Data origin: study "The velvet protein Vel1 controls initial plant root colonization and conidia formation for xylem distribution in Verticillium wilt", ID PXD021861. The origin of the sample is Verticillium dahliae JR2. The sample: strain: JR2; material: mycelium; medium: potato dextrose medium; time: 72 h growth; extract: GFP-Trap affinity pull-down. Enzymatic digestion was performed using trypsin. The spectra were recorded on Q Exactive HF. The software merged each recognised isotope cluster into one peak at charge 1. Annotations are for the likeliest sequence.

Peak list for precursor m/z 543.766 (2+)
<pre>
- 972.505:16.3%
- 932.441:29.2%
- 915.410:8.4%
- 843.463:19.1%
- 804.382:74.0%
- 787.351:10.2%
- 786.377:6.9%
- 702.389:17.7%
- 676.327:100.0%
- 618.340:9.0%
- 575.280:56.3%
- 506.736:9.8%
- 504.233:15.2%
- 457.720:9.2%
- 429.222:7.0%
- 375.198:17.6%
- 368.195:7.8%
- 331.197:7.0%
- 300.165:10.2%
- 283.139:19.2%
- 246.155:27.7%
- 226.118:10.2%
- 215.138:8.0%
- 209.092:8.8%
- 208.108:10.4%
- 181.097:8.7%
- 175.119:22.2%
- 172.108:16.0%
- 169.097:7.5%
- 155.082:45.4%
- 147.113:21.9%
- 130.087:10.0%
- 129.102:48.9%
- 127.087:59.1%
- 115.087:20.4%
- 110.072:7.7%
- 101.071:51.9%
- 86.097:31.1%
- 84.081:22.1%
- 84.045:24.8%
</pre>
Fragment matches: 84.045 = Imm-E-H2O; 101.071 = Imm-Q; 127.087 = a2; 155.082 = b2; 175.119 = y1; 226.118 = int(PQ); 246.155 = y2; 283.139 = b3; 375.198 = y3; 457.720 = y8-H2O^2; 504.233 = y4; 506.736 = y9-NH3^2; 575.280 = y5; 676.327 = y6; 786.377 = y7-H2O; 787.351 = y7-NH3; 804.382 = y7; 915.410 = y8-NH3; 932.441 = y8
Peptide: GPQQTAEEAR (90%)
Formula: C43H71N15O18
Calculated mass: 1085.5102 Da
Intensity explained: 65%
Backbone bonds with an ion: 8 of 9
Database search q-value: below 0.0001